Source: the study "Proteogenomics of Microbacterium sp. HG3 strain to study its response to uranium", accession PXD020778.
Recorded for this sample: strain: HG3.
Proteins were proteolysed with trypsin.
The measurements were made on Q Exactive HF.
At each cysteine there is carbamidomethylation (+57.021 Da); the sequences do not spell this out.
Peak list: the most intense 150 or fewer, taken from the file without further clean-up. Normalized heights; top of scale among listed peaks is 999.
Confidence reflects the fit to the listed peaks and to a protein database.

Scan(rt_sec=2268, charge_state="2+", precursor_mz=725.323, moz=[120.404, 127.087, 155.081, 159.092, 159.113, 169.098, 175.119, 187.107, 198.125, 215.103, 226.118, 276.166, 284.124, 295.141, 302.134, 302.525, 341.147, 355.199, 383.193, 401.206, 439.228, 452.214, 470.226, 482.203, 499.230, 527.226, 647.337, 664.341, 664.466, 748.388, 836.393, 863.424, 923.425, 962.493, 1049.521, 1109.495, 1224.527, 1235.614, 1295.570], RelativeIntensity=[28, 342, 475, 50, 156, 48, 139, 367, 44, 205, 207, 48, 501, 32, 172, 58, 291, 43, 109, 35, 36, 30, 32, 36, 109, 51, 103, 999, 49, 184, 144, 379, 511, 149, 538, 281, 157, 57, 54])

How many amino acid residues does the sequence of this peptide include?
13 residues in total.

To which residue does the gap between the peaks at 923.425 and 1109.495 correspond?
Here the gap is 186.070, a match for tryptophan (W) with its residue mass of 186.079.

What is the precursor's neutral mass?
1448.631 Da [(m/z − 1.00728) × 2].

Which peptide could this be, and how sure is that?
GPADWSGDPQYTR (prob. 0.99)

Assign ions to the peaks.
* 127.087 = a2
* 155.081 = b2
* 159.092 = W immonium
* 169.098 = internal PA
* 175.119 = y1
* 198.125 = a3
* 226.118 = b3
* 276.166 = y2
* 284.124 = internal PAD
* 341.147 = b4
* 439.228 = y3
* 499.230 = a5
* 527.226 = b5
* 664.341 = y5
* 836.393 = y7
* 923.425 = y8
* 1109.495 = y9
* 1224.527 = y10
* 1295.570 = y11
Apparently also in the isolation window: DVSVSVDTGSGAVTR (2+, m/z 725.36): b2 215.103, b3 302.134, b4 401.206, y9 863.424, y10 962.493, y11 1049.521, y13 1235.614